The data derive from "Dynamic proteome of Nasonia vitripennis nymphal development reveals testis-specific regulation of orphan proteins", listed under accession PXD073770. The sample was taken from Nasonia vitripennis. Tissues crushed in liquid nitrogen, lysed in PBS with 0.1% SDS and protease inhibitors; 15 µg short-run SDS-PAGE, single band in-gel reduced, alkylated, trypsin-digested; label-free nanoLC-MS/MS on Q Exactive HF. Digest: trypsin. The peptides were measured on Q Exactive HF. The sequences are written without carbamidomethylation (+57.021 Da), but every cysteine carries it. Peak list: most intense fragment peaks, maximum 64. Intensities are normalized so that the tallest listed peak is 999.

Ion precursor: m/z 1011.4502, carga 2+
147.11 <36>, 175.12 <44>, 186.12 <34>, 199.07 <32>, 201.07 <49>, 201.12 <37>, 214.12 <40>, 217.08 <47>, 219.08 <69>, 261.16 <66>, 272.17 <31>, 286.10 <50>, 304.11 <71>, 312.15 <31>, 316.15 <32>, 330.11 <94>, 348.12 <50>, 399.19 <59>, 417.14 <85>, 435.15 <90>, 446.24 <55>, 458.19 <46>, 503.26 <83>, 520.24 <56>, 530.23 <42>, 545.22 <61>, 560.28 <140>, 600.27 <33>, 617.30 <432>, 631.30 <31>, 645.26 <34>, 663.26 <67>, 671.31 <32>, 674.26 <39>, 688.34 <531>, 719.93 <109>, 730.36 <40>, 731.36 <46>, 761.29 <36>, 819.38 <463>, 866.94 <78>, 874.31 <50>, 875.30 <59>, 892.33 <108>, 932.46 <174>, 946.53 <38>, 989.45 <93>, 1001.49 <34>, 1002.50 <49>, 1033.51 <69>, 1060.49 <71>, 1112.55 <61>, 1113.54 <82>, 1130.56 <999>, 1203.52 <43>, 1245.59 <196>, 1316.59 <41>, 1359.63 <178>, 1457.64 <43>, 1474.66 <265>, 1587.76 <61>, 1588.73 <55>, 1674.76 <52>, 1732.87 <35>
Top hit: MSESLDNDPTLMAGGGGQNK
How sure: 0.99
Also possible: none close
Precursor error: +1.4 ppm; Share of listed intensity explained: 80%; Bond coverage: 17 of 19
Fragment assignments: 1130.56 [y12+]; 688.34 [y8+]; 819.38 [y9+]; 617.30 [y7+]; 1474.66 [y15+]; 1245.59 [y13+]; 1359.63 [y14+]; 932.46 [y10+]; 560.28 [y6+]; 892.33 [b8+]; 330.11 [b3-H2O+]; 435.15 [b4+]; 417.14 [b4-H2O+]; 503.26 [y5+]; 1113.54 [y12-NH3+]; 304.11 [internal-SES]; 1033.51 [y11+]; 219.08 [b2+]; 663.26 [b6+]; 261.16 [y2+]; 1112.55 [y12-H2O+]; 875.30 [b8-NH3+]; 446.24 [y4+]; 1674.76 [y17+]; 348.12 [b3+]; 286.10 [internal-SES-H2O]; 201.07 [b2-H2O+]; 217.08 [internal-SE]; 458.19 [internal-LDND]; 1203.52 [b11+]; 1457.64 [y15-NH3+]; 530.23 [b5-H2O+]; 201.12 [internal-SL]; 147.11 [y1+]; 645.26 [b6-H2O+]; 600.27 [y7-NH3+]; 316.15 [internal-SLD]; 671.31 [y8-NH3+]; 199.07 [internal-SE-H2O]